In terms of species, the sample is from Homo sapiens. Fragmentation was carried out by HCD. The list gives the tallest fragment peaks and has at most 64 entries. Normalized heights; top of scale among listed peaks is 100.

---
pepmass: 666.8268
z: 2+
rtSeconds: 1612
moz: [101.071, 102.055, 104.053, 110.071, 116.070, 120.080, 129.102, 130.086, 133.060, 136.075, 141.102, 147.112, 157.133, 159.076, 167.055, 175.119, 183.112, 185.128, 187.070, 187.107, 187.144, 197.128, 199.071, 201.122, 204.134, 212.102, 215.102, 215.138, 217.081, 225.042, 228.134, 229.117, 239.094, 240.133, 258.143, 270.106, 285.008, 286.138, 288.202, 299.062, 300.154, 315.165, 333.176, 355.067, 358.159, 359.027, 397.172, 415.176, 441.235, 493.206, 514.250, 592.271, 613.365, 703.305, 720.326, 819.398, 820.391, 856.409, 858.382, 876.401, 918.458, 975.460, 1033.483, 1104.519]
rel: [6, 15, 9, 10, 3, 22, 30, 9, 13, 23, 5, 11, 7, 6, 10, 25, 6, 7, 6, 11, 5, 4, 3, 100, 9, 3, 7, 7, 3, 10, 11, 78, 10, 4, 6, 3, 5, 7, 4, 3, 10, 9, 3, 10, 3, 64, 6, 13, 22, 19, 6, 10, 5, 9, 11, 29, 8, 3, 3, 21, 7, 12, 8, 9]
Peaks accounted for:
m/z 101.071: imm. Q
m/z 102.055: imm. E
m/z 129.102: y(1)-H2O
m/z 130.086: y(1)-NH3
m/z 147.112: y(1)
m/z 157.133: internal-LA-CO
m/z 159.076: internal-AD-CO
m/z 185.128: internal-LA
m/z 187.070: internal-AD
m/z 187.107: y(2)-NH3
m/z 201.122: a(2)
m/z 204.134: y(2)
m/z 215.102: internal-DV
m/z 228.134: internal-VQ
m/z 229.117: b(2)
m/z 286.138: internal-ADV
m/z 300.154: b(3)
m/z 315.165: y(3)-H2O
m/z 333.176: y(3)
m/z 397.172: b(4)-H2O
m/z 415.176: b(4)
m/z 493.206: y(4)
m/z 514.250: b(5)
m/z 592.271: y(5)
m/z 703.305: y(6)-NH3
m/z 720.326: y(6)
m/z 819.398: y(7)
m/z 918.458: y(8)
m/z 1033.483: y(9)
m/z 1104.519: y(10)
Candidates:
- DLADVVQVC(+57.02)EGK - 0.99
PTMs: carbamidomethylation on C9
Chemical formula: C55H93N15O21S
Theoretical neutral mass: 1331.6391 Da
Cleavages seen: 10 of 11
Protein match: Cytoplasmic dynein 1 heavy chain 1 (DYNC1H1, Q14204)
Protein positions: 4430-4441
Taxon: Homo sapiens
Measured neutral mass: 1331.639 Da
Residues whose order the peaks leave open: D1-L2